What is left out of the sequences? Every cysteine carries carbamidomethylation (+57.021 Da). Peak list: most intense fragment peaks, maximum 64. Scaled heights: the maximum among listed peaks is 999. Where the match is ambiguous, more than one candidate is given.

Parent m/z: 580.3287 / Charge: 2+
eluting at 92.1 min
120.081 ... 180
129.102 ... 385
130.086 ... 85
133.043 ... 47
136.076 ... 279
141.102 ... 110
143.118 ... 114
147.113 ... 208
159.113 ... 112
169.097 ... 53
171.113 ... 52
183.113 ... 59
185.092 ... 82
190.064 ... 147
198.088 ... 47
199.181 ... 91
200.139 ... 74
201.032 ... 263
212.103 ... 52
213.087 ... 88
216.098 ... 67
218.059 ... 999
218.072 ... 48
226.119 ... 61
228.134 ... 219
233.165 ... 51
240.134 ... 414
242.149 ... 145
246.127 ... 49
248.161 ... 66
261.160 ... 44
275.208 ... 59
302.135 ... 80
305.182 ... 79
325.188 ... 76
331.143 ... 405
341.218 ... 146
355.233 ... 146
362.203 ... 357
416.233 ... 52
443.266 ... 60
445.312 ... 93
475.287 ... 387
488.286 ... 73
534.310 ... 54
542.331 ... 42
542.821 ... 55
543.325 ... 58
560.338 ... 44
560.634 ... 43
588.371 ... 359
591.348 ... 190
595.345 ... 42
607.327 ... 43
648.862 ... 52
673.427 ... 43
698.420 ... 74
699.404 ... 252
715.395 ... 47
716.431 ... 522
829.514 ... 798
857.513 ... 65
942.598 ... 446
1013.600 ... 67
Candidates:
  GCLLQLLGGTK: secure, 99%
Formula: C50H90N14O15S
Calculated mass: 1158.6431 Da
Error: -0.2 ppm
Bond coverage: 9 of 10
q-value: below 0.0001
Protein: DNA replication licensing factor MCM4 (LOC113503128, A0A7E5WIZ7)
Taxon: Trichoplusia ni
Order not shown by the fragments: G1-C2
Peaks accounted for:
129.102: y1-H2O
130.086: y1-NH3
133.043: Imm-C(cam)
143.118: internal-LG-CO
147.113: y1
171.113: internal-LG
190.064: a2
198.088: internal-GGT-H2O
216.098: internal-GGT
218.059: b2
228.134: internal-LGG
242.149: internal-LQ
248.161: y2
305.182: y3
331.143: b3
341.218: internal-LLGG
355.233: internal-LLQ
362.203: y4
475.287: y5
588.371: y6
698.420: y7-H2O
699.404: y7-NH3
716.431: y7
829.514: y8
942.598: y9

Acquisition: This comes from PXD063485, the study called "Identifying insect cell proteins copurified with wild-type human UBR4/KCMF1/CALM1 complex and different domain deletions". The sample originates from Trichoplusia ni. The sample: strain: High Five cells; material: purified recombinant human UBR4/KCMF1/CALM1 complex with copurified insect proteins; extract: HisTrap affinity and size-exclusion purification. Protease used: trypsin. Instrument and fragmentation method: Orbitrap Exploris 480, HCD.